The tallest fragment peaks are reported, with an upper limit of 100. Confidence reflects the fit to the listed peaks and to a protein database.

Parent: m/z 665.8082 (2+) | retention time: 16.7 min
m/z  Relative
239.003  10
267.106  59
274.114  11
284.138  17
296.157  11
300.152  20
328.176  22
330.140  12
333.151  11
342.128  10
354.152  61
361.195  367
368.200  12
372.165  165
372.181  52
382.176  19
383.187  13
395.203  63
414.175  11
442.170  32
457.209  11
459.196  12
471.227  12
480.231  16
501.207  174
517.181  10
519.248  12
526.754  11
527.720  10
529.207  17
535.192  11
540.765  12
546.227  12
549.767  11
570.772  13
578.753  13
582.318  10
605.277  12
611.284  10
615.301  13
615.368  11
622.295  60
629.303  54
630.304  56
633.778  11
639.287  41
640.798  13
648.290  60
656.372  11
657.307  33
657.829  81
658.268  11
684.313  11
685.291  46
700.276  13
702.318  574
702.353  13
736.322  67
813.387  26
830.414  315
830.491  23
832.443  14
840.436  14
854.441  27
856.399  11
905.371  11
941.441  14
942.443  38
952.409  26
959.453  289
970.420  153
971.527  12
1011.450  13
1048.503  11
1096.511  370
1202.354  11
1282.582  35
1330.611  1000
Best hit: SFHEKPEDWR
Est. probability: 99%
Mods: none | Elemental formula: C60H83N17O18 | Mass error: -6.3 ppm | Bonds covered: 7 of 9
Matched peaks: 267.106 is int(HE), 342.128 is int(PED), 354.152 is b3-H2O, 361.195 is y2, 372.165 is b3, 395.203 is int(HEK), 414.175 is int(FHE), 459.196 is y3-NH3, 471.227 is y7-H2O²⁺, 480.231 is y7²⁺, 501.207 is b4, 578.753 is b9²⁺, 611.284 is b5-H2O, 622.295 is y9²⁺, 629.303 is b5, 684.313 is y5-H2O, 685.291 is y5-NH3, 702.318 is y5, 813.387 is y6-NH3, 830.414 is y6, 941.441 is y7-H2O, 952.409 is b8-H2O, 959.453 is y7, 970.420 is b8, 1096.511 is y8, 1330.611 is precursor

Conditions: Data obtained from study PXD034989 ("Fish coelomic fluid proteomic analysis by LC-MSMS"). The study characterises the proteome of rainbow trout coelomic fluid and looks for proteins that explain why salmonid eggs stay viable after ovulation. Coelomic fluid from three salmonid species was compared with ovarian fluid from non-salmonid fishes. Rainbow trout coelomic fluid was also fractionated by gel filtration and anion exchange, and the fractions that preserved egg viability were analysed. Protease: trypsin. Instrument = timsTOF Pro.